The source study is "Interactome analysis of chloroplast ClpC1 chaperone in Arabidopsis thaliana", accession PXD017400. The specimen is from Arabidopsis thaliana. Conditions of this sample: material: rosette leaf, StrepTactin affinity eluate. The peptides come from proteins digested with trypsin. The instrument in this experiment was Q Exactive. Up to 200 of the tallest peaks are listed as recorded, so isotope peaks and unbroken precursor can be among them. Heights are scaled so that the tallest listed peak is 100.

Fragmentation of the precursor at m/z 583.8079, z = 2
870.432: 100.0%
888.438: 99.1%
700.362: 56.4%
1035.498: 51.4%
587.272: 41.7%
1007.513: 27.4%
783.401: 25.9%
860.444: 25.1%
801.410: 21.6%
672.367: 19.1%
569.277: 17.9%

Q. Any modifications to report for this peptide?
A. No reportable modification.

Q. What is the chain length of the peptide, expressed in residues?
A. It contains 10 residues.

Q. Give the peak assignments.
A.
ion	m/z
b5	587.272
b6 +L	700.362
b7 +T	801.410
b8 +S	888.438
b9 +F	1035.498
b5-18	569.277
b7-18	783.401
b8-18	870.432
a6	672.367
a8	860.444
a9	1007.513

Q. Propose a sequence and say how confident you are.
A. RDVESLTSFL (confidence 0.99)

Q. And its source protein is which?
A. 5'-adenylylsulfate reductase 1, chloroplastic (APR1, P92979), residues 452 to 461 (other genes whose proteins hold it: 2).